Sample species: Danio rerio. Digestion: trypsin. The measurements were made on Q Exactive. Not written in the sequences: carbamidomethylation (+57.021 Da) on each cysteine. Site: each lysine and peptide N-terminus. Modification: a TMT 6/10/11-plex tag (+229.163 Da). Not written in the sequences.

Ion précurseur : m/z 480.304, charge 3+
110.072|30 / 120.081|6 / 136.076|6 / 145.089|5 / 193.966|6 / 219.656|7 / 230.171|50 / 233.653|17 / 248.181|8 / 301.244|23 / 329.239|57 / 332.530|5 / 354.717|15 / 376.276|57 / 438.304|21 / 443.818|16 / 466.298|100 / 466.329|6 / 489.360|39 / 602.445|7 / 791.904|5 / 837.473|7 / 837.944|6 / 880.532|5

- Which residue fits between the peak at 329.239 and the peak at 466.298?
  Gap of 137.059 observed, consistent with residue mass 137.059 for histidine (H).

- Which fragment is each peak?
    376.276 y1 +K
  489.360 y2 +L
  602.445 y3 +L
  329.239 b1 +V
  466.298 b2 +H
  233.653 b2^2
  354.717 b4^2 +LE
  837.473 b5 +E
  301.244 a1
  438.304 a2
  110.072 imm. H
  230.171 tag ion

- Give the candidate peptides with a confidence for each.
  VHLEELLK, secure

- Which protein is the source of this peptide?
  Xaa-Pro dipeptidase (pepd, Q7SXT5), residues 337 to 344.

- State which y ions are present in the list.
  y1, y2 and y3.

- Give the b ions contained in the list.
  b1, b2, b4 and b5.